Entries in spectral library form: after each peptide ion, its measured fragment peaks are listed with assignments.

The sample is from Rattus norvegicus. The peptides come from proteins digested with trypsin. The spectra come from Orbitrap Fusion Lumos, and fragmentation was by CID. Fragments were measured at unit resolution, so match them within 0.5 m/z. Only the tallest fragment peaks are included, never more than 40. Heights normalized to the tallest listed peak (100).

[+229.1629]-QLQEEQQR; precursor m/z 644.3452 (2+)
635.9 = 100
930.5 = 94 "y7"
728.4 = 94 "b4"
1131.6 = 84
857.4 = 83 "b5"
560.3 = 69 "y4"
1130.6 = 62
358.2 = 59 "b1"
599.3 = 57 "b3"
1113.5 = 51 "b7"
431.2 = 47 "y3"
635.3 = 46 "prec-18^2+"
471.3 = 43 "b2"
985.6 = 43 "b6"
1129.5 = 35
817.3 = 29 "y6"
1132.6 = 28
1058.5 = 28
626.3 = 25
1133.5 = 24
749.3 = 21
230.2 = 20
539.2 = 19
330.2 = 18 "a1"
689.3 = 15 "y5"
537.3 = 15
751.3 = 14
831.4 = 14
538.2 = 13
913.5 = 13 "y7-17"
622.2 = 12
750.4 = 11
700.4 = 11 "a4"
623.4 = 11
457.3 = 10
1041.5 = 9
634.3 = 9
829.4 = 9
1112.5 = 9
595.3 = 8
Chance of being right: 0.99